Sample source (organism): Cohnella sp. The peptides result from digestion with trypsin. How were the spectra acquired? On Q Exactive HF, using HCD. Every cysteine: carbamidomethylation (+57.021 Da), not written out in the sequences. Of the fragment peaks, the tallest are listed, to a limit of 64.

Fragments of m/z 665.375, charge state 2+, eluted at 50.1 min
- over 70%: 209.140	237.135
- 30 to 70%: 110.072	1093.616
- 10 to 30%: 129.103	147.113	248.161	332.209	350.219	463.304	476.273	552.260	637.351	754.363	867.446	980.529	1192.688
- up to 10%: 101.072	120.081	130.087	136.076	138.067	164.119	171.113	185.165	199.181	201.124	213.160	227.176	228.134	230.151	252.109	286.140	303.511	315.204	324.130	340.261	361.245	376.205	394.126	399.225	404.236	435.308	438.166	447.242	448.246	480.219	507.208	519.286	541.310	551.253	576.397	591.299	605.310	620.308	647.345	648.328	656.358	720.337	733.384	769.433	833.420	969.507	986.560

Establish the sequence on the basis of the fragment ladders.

The 2+ precursor at m/z 665.375 corresponds to a neutral mass of 1328.735 Da.

Starting from water plus a proton (19.018), the y series reads from the C-terminus:
y1 147.113: +128.095 = K
y2 248.161: +101.048 = T
y3 361.245: +113.084 = L/I
y4 476.273: +115.028 = D
y5 591.299: +115.026 = D
y6 754.363: +163.064 = Y
y7 867.446: +113.083 = L/I
y8 980.529: +113.083 = L/I
y9 1093.616: +113.087 = L/I
y10 1192.688: +99.072 = V
From the last y ion to the whole peptide (MH+): 137.05 = H

Reading the b ions from the N-terminus, with a proton (1.007) as the start:
b2 237.135: +236.128 = a mass that would fit H + V
b3 350.219: +113.084 = L/I
b4 463.304: +113.085 = L/I
b? 969.507: +506.203 = an unassigned stretch
Last b ion to whole peptide (MH+, less water): 342.23 = an unassigned stretch

Assigned peptide HVLIIYDDLTK, theoretical mass 1328.734 Da. Telling L from I takes more than these masses.

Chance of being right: 99%
Annotation:
- a2, 209.14
- b2, 237.14
- Imm-H, 110.07
- y9, 1093.62
- b3-H2O, 332.21
- b3, 350.22
- y7, 867.45
- y8, 980.53
- y1, 147.11
- y1-H2O, 129.10
- y6, 754.36
- y2, 248.16
- b4, 463.30
- y4, 476.27
- y10, 1192.69
- Imm-Y, 136.08
- b8, 969.51
- y3, 361.25
- y1-NH3, 130.09
- internal IYDD, 507.21
- y5, 591.30
- internal LI, 227.18
- internal YDD, 394.13
- internal VL, 213.16
- internal LII, 340.26
- a4, 435.31
- internal LI-CO, 199.18
- y2-H2O, 230.15
- internal VL-CO, 185.17